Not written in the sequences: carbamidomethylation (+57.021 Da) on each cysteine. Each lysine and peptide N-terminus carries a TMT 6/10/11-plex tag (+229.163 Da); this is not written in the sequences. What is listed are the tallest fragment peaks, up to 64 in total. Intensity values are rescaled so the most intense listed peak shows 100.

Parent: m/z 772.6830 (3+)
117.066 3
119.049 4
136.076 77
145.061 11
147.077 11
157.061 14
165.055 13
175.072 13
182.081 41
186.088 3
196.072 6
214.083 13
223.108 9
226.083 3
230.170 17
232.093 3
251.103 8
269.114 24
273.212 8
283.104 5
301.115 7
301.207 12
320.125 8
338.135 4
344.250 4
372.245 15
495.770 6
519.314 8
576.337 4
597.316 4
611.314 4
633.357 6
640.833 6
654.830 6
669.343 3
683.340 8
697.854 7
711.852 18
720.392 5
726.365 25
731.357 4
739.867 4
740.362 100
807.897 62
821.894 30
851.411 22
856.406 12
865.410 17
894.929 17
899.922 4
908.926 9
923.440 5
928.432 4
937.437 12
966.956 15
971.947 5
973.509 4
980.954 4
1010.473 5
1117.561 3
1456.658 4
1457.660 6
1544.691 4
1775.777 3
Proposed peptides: {"AAFGGSGGRGSSSGGGYSSGSSSY": 0.99}
Monoisotopic mass: 2315.0253 Da | Backbone bonds with an ion: 19 of 23 | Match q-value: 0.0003 | Protein: Keratin, type II cytoskeletal 2 epidermal (KRT2, P35908) | Protein positions: 516-539 | Protein's organism: Homo sapiens | Cleavage: one end was not made by the enzyme | Order not shown by the fragments: G7-R9, G10-S12
Fragment annotation: internal GS-28 = 117.066, imm(Y) = 136.076, internal GS = 145.061, internal SS-28 = 147.077, internal SS-18 = 157.061, internal SS = 175.072, y1 = 182.081, internal GSS-18 = 214.083, cleaved tag = 230.170, internal GSS = 232.093, y2-18 = 251.103, y2 = 269.114, a1 = 273.212, b1 = 301.207, y3-18 = 338.135, a2 = 344.250, b2 = 372.245, b9(2+) = 495.770, b3 = 519.314, b4 = 576.337, b12(2+) = 611.314, b5 = 633.357, b13(2+) = 654.830, b14(2+) = 683.340, b15(2+) = 711.852, b6 = 720.392, b16-18(2+) = 731.357, b16(2+) = 740.362, b17(2+) = 821.894, b18-18(2+) = 856.406, b18(2+) = 865.410, b19-18(2+) = 899.922, b19(2+) = 908.926, b20-18(2+) = 928.432, b20(2+) = 937.437, b21-18(2+) = 971.947, b9-17 = 973.509, b21(2+) = 980.954, b11-17 = 1117.561

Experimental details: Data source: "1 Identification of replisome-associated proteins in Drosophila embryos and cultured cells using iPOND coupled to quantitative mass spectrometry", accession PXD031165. The specimen is from Drosophila melanogaster. EdU pulse (about 10 min) or thymidine chase (30 min), formaldehyde fixation, click biotinylation, streptavidin capture; trypsin digestion, TMT10plex labelling, MudPIT LC-MS/MS on Exploris 480 (embryos) or Q Exactive HF (S2 cells), Proteome Discoverer search results. Recorded for this sample: extract: iPOND streptavidin pull-down of EdU-labelled nascent chromatin; multiplexed conditions: EdU pulse and thymidine chase replicates. The digesting enzyme was trypsin. Fragmentation method: HCD.